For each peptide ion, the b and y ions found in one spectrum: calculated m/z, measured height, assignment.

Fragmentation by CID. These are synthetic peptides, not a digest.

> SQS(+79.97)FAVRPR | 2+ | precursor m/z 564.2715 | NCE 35
{175.119, 500} y1+;
{216.098, 1400} b2+;
{264.174, 100} y4++;
{272.172, 8100} y2+;
{299.693, 400} y5++;
{373.227, 5898} y6++;
{383.096, 1000} b3+;
{428.273, 9999} y3+;
{456.726, 6601} y7++;
{477.216, 900} b8++;
{527.341, 1999} y4+;
{530.165, 200} b4+;
{598.378, 3701} y5+;
{601.202, 800} b5+;
{700.270, 700} b6+;
{745.447, 2600} y6+;
{856.371, 7001} b7+;
{912.445, 1400} y7+;
{953.424, 200} b8+

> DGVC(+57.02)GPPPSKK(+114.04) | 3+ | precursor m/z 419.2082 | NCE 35
{173.056, 400} b2+;
{261.156, 300} y1+;
{272.124, 2500} b3+;
{287.171, 400} y4++;
{335.698, 2300} y5++;
{384.224, 4899} y6++;
{389.251, 200} y2+;
{412.735, 1100} y7++;
{432.155, 1100} b4+;
{476.283, 500} y3+;
{489.176, 1700} b5+;
{492.750, 9999} y8++;
{542.284, 600} y9++;
{570.795, 3300} y10++;
{573.336, 4799} y4+;
{586.229, 2300} b6+;
{670.388, 2900} y5+;
{683.282, 200} b7+;
{767.441, 200} y6+

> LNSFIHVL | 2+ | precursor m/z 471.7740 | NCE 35
{228.134, 4599} b2+;
{231.170, 300} y2+;
{315.166, 1000} b3+;
{356.692, 200} b6++;
{358.211, 1400} y6++;
{368.229, 1500} y3+;
{406.227, 9999} b7++;
{415.232, 1400} y7++;
{481.313, 2099} y4+;
{575.319, 400} b5+;
{628.382, 1500} y5+;
{712.378, 600} b6+;
{715.414, 7597} y6+;
{811.446, 1400} b7+;
{829.457, 1100} y7+

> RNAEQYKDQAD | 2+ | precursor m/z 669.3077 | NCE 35
{271.151, 200} b2+;
{333.140, 700} y3+;
{342.188, 1000} b3+;
{445.728, 100} b7++;
{448.167, 400} y4+;
{471.231, 5200} b4+;
{503.241, 3501} b8++;
{567.270, 1200} b9++;
{576.262, 2199} y5+;
{599.290, 6699} b5+;
{602.789, 4799} b10++;
{739.326, 1200} y6+;
{762.353, 9999} b6+;
{867.384, 800} y7+;
{890.448, 9301} b7+;
{1005.475, 6601} b8+;
{1067.464, 300} y9+;
{1181.507, 300} y10+

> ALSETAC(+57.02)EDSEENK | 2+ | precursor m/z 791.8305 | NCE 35
{261.156, 800} y2+;
{272.160, 500} b3+;
{390.198, 1100} y3+;
{401.203, 500} b4+;
{425.675, 300} y7++;
{502.251, 900} b5+;
{505.690, 200} y8++;
{519.241, 1200} y4+;
{541.209, 200} y9++;
{573.288, 2300} b6+;
{591.733, 900} y10++;
{606.273, 2500} y5+;
{656.254, 600} y11++;
{699.770, 7402} y12++;
{721.300, 3798} y6+;
{733.319, 1100} b7+;
{756.312, 1400} y13++;
{850.342, 3501} y7+;
{862.361, 1300} b8+;
{977.388, 2199} b9+;
{1010.373, 9999} y8+;
{1064.420, 1200} b10+;
{1081.410, 6298} y9+;
{1182.458, 4899} y10+;
{1193.463, 1300} b11+;
{1311.500, 1200} y11+;
{1322.505, 1500} b12+;
{1398.533, 1600} y12+;
{1436.548, 1300} b13+